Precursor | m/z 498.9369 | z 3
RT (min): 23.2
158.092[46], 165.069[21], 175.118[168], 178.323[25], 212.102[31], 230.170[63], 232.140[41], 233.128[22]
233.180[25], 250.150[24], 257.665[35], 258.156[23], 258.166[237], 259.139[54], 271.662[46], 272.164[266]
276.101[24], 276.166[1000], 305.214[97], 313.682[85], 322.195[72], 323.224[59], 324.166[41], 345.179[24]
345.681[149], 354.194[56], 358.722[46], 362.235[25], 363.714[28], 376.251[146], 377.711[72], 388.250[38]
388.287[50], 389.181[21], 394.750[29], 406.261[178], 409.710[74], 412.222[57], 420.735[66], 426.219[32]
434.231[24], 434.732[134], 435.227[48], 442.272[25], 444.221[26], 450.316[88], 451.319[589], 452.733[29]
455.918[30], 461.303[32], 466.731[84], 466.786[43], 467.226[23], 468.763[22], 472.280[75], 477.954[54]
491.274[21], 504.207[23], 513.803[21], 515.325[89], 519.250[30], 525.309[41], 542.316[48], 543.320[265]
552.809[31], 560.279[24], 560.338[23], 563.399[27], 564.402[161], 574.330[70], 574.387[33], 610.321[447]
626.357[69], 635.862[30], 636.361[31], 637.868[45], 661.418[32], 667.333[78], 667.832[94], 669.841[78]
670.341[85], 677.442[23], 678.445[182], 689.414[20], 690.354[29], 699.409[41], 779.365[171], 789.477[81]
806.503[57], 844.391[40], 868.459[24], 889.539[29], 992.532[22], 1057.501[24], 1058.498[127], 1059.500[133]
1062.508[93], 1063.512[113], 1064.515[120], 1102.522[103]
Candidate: [+304.2071]-APSRPYQDTR
Probability correct: 99%
Calculated monoisotopic mass: 1493.7911 Da; Precursor mass error: -1.5 ppm; Share of listed intensity explained: 30%; Backbone bonds with an ion: 7 of 9; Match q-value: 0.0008; Source protein: Tight junction protein 2 (TJP2, Q9UDY2); Protein positions: 1145-1154; Neutral mass: 1493.789 Da; Residues the ladder does not order: P2-S3, P5-Y6
Assignments: 276.17 y2 | 610.32 b8^2 | 779.37 y6 | 175.12 y1 | 376.25 b1 | 1102.52 y9-NH3 | 305.21 cleaved tag | 259.14 y2-NH3 | 358.72 b4^2 | 158.09 y1-NH3 | 699.41 b4-NH3 | 552.81 b7^2 | 519.25 y4 | 560.28 y9^2 | 560.34 b3 | 258.16 y2-H2O | 504.21 int. PYQD | 389.18 int. PYQ

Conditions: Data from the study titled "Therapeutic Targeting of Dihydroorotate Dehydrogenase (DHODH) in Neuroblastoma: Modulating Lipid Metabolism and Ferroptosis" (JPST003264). The sample material stems from Homo sapiens. Conditions of this sample: strain: SK-N-BE(2)C; material: cells; medium: DMEM with 10% fetal bovine serum; mixed conditions: Regorafenib vs DMSO vehicle, DHODH shRNA knockdown vs LacZ control; fraction: fraction 7. Enzyme used for proteolysis: trypsin. The spectra come from Orbitrap Fusion Lumos, and fragmentation was by HCD.